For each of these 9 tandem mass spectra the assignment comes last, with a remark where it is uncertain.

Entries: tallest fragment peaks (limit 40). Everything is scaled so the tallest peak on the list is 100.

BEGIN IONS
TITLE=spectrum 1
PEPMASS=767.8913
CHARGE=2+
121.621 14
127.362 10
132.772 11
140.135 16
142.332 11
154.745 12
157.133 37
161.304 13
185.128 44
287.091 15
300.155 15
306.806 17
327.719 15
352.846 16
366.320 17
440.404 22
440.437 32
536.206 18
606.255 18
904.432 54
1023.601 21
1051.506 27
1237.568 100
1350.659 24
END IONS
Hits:
  AILDAFDAQDSLQK - highly likely
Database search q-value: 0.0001
Assignments:
mz,ion
1237.568,y(11)+
904.432,y(8)+
185.128,b(2)+
157.133,a(2)+
1051.506,y(9)+
1350.659,y(12)+
300.155,internal-LDA

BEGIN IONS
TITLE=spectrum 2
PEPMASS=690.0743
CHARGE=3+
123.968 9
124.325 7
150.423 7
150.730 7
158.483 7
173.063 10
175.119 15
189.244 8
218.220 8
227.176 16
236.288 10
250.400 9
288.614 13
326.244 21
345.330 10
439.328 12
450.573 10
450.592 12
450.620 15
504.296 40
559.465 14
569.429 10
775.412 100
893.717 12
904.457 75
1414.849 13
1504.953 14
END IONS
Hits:
  IIVLLLTVDAIEGVDVMVR - highly likely
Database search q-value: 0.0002
Assignments:
mz,ion
775.412,y(7)+
904.457,y(8)+
504.296,y(4)+
326.244,b(3)+
227.176,b(2)+
175.119,y(1)+
439.328,b(4)+

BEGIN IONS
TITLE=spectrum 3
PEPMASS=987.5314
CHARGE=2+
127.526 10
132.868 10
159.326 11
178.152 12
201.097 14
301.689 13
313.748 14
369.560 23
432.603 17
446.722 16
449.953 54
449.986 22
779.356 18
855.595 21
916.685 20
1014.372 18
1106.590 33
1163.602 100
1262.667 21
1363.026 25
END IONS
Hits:
  IGEVLEAVGPSIFLSADTR - about even
Assignments:
mz,ion
1163.602,y(11)+
1106.590,y(10)+
1262.667,y(12)+

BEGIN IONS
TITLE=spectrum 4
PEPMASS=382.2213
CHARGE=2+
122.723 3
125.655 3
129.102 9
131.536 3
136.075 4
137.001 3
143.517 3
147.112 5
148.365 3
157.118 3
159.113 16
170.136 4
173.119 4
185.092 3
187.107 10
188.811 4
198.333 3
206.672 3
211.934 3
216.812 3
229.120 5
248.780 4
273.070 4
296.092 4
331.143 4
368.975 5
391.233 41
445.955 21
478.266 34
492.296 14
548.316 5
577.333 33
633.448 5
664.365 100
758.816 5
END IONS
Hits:
  VSVSPFK - almost certain
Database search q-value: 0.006
Assignments:
mz,ion
664.365,y(6)+
391.233,y(3)+
478.266,y(4)+
577.333,y(5)+
159.113,a(2)+
187.107,b(2)+
129.102,y(1)-H2O+
147.112,y(1)+
185.092,internal-SP

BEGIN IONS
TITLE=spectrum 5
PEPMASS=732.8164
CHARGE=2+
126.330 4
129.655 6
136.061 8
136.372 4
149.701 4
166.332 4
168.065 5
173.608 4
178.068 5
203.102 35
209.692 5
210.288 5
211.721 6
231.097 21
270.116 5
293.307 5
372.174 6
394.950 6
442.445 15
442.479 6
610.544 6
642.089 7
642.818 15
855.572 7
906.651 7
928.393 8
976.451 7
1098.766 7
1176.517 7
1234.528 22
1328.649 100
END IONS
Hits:
  TEEELEDLEDDK - about even
Assignments:
mz,ion
203.102,a(2)+
1234.528,y(10)+
231.097,b(2)+
976.451,y(8)+
372.174,internal-EEL

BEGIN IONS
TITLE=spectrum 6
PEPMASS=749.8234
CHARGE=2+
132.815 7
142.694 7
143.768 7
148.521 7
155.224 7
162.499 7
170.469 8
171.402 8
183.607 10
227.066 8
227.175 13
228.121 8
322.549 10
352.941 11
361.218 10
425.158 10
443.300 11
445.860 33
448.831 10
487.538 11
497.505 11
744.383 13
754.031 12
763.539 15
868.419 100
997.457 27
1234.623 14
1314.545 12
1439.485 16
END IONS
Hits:
  DGSNQEGSAYEVSR - about even
Assignments:
mz,ion
868.419,y(8)+
997.457,y(9)+
361.218,y(3)+

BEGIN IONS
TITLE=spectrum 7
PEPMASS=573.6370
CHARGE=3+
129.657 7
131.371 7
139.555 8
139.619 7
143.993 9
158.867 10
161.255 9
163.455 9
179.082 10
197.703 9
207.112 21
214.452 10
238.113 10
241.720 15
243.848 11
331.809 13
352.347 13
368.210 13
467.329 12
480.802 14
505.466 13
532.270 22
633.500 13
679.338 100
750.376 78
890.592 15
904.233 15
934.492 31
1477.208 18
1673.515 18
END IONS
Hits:
  ATEIAAEVALAFDEIR - highly likely
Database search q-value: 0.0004
Assignments:
mz,ion
679.338,y(5)+
750.376,y(6)+
934.492,y(8)+
532.270,y(4)+

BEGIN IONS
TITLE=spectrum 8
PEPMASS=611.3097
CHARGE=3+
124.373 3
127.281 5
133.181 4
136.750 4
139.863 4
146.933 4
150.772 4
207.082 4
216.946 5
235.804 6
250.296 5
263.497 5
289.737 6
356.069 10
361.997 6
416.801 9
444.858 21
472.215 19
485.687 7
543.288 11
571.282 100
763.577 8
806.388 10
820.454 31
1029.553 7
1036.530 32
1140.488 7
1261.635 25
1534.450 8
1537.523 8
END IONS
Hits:
  REDAVPQESPNISYVK - highly likely
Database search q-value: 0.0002
Assignments:
mz,ion
571.282,b(5)+
1036.530,y(9)+
820.454,y(7)+
1261.635,y(11)+
472.215,b(4)+
543.288,a(5)+

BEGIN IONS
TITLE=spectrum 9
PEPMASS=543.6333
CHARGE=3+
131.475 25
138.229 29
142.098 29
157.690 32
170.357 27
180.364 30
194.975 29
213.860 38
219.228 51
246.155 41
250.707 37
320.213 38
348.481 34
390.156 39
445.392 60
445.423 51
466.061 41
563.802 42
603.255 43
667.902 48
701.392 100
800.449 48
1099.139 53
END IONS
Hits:
  VIDSSDVIVQVIDAR - about even
Assignments:
mz,ion
701.392,y(6)+
800.449,y(7)+
246.155,y(2)+

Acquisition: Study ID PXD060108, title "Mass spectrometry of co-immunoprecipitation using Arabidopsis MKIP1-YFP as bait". The material is from Arabidopsis thaliana. Proteolysis was carried out with trypsin. Spectra from Q Exactive. These are deconvoluted peaks, so an ion of higher charge, the precursor included, can appear at its 1+ m/z.